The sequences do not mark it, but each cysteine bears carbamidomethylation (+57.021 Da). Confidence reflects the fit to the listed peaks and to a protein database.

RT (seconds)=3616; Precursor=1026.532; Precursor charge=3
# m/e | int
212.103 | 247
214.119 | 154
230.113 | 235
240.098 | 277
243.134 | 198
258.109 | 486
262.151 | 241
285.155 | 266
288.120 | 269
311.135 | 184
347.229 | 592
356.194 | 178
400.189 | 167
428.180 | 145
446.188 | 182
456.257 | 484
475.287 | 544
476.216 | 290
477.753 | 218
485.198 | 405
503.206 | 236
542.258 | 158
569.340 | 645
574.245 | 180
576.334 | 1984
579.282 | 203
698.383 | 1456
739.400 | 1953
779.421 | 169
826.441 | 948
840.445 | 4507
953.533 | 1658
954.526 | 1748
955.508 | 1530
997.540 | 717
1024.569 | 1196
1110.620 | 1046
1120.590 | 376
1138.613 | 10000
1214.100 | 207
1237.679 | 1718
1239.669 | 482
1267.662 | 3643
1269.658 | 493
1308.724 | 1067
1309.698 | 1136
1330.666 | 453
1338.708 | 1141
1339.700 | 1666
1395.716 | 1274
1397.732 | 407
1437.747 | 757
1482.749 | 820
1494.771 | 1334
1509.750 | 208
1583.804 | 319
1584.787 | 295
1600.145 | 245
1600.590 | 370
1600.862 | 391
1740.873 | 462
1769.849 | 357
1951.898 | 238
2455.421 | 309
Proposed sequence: ARLDLEQQAIEAGSTGEAVNAITYTQTVK 0.99
Mods: none
Molecular formula: C131H217N37O48
Matched intensity: 78%
Measured neutral mass: 3076.574 Da
Stretches of unproven order: A1-D4, A9-I10, V19-N20, T27-K29
Matched peaks: [(212.103, "internal TQ-H2O"), (214.119, "internal VN"), (230.113, "internal TQ"), (240.098, "internal EQ-H2O"), (243.134, "internal LE"), (258.109, "internal EQ"), (285.155, "internal AVN"), (288.120, "internal TGE"), (347.229, "y3"), (356.194, "internal AVNA"), (456.257, "b4"), (475.287, "y4"), (477.753, "b8^2+"), (569.340, "b5"), (576.334, "y5"), (698.383, "b6"), (739.400, "y6"), (826.441, "b7"), (840.445, "y7"), (953.533, "y8"), (1024.569, "y9"), (1110.620, "a10"), (1138.613, "b10"), (1237.679, "y11"), (1239.669, "a11"), (1267.662, "b11"), (1308.724, "y12"), (1338.708, "b12"), (1339.700, "b12 isotope"), (1395.716, "b13"), (1437.747, "y13"), (1482.749, "b14"), (1494.771, "y14"), (1583.804, "b15"), (1769.849, "b17")]

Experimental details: The sample analysed here came from Schistosoma mansoni. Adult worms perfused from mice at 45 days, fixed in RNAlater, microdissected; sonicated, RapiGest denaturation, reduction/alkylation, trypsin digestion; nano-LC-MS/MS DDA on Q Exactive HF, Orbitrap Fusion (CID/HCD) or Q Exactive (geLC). Sample details: material: esophageal fragment; time: adult, 45 days after mouse infection. Proteins were digested with trypsin.